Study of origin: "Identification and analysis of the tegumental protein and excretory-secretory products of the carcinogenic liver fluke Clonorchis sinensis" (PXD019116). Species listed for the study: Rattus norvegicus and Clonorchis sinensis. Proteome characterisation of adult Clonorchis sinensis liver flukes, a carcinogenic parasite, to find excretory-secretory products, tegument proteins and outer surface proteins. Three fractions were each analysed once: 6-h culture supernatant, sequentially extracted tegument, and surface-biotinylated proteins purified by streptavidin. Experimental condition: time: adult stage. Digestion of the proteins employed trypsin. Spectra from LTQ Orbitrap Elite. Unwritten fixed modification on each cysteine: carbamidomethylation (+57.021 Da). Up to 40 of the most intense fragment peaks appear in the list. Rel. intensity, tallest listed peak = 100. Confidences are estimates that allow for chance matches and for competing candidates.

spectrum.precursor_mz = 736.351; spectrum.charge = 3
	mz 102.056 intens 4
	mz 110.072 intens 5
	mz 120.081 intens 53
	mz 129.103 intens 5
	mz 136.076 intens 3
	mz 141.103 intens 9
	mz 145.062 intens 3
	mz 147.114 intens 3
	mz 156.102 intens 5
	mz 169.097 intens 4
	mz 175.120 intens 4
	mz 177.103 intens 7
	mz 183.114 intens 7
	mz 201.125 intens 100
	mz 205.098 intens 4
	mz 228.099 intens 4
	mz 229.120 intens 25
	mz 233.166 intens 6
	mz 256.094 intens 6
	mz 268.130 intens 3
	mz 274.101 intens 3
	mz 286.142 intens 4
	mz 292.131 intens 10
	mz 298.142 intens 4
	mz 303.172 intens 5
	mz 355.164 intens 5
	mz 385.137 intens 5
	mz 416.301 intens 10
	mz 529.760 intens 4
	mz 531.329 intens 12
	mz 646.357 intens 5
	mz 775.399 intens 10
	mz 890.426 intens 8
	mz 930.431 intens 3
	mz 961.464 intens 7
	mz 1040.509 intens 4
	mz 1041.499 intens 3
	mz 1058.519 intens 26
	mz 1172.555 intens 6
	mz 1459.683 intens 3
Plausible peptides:
1) DLSGFIDGTENPADEDDRIK (prob. 0.99)
Modifications: none
Chemical formula: C92H143N25O38
Share of listed intensity explained: 85%
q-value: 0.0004
Source protein: Dye-decolorizing peroxidase YfeX (CSKR_106515, A0A419PJB7)
Taxon: Clonorchis sinensis
Neutral mass: 2206.031 Da
Residues the ladder does not order: D1-L2, S3-D7, G8-E10, R18-I19
Fragment assignments: Imm-E (102.056) | Imm-F (120.081) | y_1-H2O (129.103) | int. PA-CO (141.103) | int. SG (145.062) | y_1 (147.114) | int. PA (169.097) | int. GF-CO (177.103) | a_2 (201.125) | int. GF (205.098) | b_2 (229.120) | int. IDG (286.142) | int. SGF (292.131) | b_3-H2O (298.142) | b_4-H2O (355.164) | y_3 (416.301) | y_9++ (529.760) | y_4 (531.329) | y_5 (646.357) | y_6 (775.399) | y_7 (890.426) | y_8 (961.464) | y_9-H2O (1040.509) | y_9-NH3 (1041.499) | y_9 (1058.519) | y_10 (1172.555) | y_13 (1459.683)